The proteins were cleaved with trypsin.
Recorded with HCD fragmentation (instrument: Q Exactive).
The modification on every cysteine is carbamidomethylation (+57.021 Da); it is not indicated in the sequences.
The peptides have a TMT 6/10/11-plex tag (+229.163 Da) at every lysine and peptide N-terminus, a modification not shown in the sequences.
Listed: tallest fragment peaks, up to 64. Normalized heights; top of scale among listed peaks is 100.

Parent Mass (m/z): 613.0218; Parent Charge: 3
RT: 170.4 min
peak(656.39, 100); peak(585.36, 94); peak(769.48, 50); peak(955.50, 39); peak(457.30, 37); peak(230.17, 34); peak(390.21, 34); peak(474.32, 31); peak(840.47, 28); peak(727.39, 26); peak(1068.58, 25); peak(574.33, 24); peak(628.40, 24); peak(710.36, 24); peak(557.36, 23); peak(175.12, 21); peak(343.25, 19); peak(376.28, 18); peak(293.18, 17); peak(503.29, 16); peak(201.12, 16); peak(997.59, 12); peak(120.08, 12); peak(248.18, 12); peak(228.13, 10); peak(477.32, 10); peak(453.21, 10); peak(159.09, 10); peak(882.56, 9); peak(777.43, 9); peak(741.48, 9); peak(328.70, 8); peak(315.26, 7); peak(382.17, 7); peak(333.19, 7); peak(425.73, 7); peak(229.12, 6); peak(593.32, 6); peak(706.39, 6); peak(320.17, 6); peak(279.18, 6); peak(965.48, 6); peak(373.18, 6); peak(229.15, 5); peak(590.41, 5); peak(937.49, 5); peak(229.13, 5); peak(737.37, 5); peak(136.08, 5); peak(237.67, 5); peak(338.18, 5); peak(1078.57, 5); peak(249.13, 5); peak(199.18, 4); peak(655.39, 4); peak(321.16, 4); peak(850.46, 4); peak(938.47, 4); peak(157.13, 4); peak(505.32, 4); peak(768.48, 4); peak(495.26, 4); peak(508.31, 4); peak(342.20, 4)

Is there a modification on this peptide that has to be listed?
Yes, record oxidation on H9.

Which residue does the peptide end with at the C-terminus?
R = arginine.

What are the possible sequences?
LNQALLDLH[Oxidation]ALGSAR
Conf.: highly likely, 90%

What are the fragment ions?
  175.12 y(1)
  201.12 internal LD-CO
  229.12 internal LD
  229.13 y(2)-NH3
  230.17 cleaved tag
  315.26 a(1)
  333.19 y(3)
  338.18 internal LH[Oxidation]A
  342.20 internal LLD
  343.25 b(1)
  373.18 y(4)-NH3
  382.17 internal DLH[Oxidation]
  390.21 y(4)
  453.21 internal DLH[Oxidation]A
  457.30 b(2)
  495.26 internal LDLH[Oxidation]
  503.29 y(5)
  557.36 a(3)
  574.33 y(6)
  585.36 b(3)
  628.40 a(4)
  656.39 b(4)
  710.36 y(7)-NH3
  727.39 y(7)
  741.48 a(5)
  769.48 b(5)
  840.47 y(8)
  882.56 b(6)
  937.49 y(9)-H2O
  938.47 y(9)-NH3
  955.50 y(9)
  997.59 b(7)
  1068.58 y(10)

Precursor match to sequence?
Computed m/z 613.0213, giving +0.8 ppm error.

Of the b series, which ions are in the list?
b1, b2, b3, b4, b5, b6 and b7.